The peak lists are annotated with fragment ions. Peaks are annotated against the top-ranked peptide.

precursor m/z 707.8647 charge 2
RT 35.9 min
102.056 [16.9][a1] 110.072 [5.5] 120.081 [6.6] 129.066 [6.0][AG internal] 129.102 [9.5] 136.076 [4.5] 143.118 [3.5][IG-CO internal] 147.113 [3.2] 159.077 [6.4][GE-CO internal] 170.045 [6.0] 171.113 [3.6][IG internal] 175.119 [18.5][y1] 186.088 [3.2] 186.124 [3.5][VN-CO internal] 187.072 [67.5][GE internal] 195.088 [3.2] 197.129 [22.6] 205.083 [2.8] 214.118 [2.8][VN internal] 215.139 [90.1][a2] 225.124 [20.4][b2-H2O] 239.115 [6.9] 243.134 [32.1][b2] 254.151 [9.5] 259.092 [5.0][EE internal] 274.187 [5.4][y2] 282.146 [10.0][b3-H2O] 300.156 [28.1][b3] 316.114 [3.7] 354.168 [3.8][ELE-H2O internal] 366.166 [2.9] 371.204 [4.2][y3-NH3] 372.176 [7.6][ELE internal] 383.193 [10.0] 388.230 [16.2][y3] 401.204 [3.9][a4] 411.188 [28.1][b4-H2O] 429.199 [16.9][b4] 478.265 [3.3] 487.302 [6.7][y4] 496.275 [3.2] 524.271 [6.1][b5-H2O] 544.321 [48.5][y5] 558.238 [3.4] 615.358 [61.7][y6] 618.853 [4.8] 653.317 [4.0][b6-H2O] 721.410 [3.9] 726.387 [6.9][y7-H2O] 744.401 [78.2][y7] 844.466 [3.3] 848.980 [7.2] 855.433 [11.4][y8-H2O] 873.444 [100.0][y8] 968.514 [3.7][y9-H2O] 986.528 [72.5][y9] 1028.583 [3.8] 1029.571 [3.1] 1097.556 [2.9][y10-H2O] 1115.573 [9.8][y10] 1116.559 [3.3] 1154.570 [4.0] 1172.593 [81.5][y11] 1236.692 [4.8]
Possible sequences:
1. EIGELEEAGVNVR 99%
Formula: C59H99N17O23 | Calculated monoisotopic mass: 1413.7100 Da | Error: +3.4 ppm | Bond coverage: 11 of 12 | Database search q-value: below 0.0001 | Order taken from the database: E1-I2

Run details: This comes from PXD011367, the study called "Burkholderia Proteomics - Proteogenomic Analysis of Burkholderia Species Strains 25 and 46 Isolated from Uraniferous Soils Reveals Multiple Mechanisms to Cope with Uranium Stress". The sample originates from Burkholderia sp. H5.7(2011). Experimental condition: strain: SRS-46; genome: SAMN08567954; material: cells; treatment: untreated (no uranium); dose: 0 µM uranium; time: 1 day; medium: 4 M medium with 0.04% yeast extract. The protease used was trypsin. The measurements were made on Q Exactive.